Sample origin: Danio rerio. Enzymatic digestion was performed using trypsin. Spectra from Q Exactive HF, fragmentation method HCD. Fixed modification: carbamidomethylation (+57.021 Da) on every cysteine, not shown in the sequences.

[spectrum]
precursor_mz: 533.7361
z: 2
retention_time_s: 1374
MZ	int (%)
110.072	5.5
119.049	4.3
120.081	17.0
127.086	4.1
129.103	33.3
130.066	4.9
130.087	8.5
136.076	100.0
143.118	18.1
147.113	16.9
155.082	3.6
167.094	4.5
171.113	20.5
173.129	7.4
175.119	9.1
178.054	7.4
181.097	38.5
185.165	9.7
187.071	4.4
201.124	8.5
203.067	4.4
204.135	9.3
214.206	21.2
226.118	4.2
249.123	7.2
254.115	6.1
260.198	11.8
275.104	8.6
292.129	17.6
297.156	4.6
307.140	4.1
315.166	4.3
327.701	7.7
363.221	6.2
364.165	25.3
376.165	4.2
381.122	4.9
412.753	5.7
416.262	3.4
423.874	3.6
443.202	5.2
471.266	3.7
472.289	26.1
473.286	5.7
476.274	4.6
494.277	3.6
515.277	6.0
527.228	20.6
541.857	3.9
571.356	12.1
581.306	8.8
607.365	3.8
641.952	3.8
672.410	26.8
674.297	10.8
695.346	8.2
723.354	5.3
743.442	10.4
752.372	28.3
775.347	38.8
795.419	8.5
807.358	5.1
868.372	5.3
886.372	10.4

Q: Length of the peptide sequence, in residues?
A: It has 8 residues.

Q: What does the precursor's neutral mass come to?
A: Subtract 1.00728 from the m/z and multiply the result by 2: 1065.458 Da.

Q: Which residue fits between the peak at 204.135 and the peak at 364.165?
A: Gap of 160.030 observed, consistent with residue mass 160.031 for cysteine (C) with carbamidomethylation.

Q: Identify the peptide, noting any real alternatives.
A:
1. YQTFYCGK (0.99)

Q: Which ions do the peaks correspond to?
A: 136.076 = Imm-Y, 775.347 = y6, 129.103 = y1-H2O, 364.165 = y3, 527.228 = y4, 292.129 = b2, 120.081 = Imm-F, 147.113 = y1, 674.297 = y5, 886.372 = y7-NH3, 204.135 = y2, 275.104 = b2-NH3, 130.087 = y1-NH3, 443.202 = y7-H2O++, 381.122 = internal YCG